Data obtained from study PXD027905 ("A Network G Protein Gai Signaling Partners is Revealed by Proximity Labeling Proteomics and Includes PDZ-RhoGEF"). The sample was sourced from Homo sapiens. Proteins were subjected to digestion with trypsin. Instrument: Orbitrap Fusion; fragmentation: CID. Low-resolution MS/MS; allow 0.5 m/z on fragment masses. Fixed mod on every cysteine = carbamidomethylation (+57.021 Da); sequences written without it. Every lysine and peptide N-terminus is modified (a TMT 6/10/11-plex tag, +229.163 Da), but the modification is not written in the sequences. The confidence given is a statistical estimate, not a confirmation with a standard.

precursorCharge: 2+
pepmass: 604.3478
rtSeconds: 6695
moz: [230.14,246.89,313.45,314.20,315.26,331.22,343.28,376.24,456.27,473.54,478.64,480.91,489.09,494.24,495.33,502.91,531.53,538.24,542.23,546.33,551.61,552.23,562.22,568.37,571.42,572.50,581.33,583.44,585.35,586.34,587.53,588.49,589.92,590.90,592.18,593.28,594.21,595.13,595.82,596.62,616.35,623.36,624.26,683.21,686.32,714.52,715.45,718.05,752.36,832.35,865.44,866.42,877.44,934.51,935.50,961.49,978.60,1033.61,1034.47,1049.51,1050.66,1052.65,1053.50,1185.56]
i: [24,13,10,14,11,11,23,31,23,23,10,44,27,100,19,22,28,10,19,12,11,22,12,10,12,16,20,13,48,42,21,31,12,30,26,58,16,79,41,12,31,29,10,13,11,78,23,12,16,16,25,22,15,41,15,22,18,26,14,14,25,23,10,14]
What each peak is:
y4 494.24
parent-H2O^2+ 595.13
b4 714.52
b3 585.35
b6 934.51
y5 623.36
b7 1033.61
y7 865.44
b1 343.28
b4 M+1 715.45
b2 456.27
y4 M+1 495.33
y6 752.36
b6 M+1 935.50
b5 877.44
y3-NH3 314.20
b7 M+1 1034.47
y3 331.22
y5 M+1 624.26
Suggested sequence: LLEEYGVR (0.99)
Chemical formula: C52[13C]4H91N12[15N]O16 | Mass error: -0.1 ppm | Explained intensity: 40% | Cleavages seen: 7 of 7 | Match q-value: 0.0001 | From protein: Probable JmjC domain-containing histone demethylation protein 2C (JMJD1C, Q15652) | Position in protein: 2439-2446 | Measured neutral mass: 1206.681 Da